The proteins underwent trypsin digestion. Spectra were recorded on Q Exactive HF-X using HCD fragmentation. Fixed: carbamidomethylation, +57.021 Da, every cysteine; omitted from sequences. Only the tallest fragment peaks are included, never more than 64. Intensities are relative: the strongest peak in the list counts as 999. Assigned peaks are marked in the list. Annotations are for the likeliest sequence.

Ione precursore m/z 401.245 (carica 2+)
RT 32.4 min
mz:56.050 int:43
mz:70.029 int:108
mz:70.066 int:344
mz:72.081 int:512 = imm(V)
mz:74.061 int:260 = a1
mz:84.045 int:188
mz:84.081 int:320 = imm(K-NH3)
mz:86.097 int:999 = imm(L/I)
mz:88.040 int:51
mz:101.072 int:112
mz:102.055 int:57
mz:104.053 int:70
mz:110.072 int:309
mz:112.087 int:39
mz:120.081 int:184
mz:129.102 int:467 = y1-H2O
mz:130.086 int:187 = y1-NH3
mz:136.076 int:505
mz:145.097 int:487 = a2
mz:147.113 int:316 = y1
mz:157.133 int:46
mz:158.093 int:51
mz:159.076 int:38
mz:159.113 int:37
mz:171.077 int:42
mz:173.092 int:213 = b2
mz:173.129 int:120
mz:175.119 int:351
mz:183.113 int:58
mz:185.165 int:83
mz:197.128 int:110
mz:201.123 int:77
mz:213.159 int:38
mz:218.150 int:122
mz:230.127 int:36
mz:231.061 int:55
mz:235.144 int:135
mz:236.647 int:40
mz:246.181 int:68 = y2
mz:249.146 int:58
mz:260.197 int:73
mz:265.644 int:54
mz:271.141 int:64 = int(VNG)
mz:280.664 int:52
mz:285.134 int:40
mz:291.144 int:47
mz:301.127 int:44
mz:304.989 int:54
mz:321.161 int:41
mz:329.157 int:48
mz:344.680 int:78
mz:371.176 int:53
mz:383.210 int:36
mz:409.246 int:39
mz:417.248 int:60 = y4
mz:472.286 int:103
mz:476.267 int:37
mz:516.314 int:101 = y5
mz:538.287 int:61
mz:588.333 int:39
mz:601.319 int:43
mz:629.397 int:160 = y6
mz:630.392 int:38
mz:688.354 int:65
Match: TAIVNGVK
Estimated confidence: 99%
Intensity explained: 48%
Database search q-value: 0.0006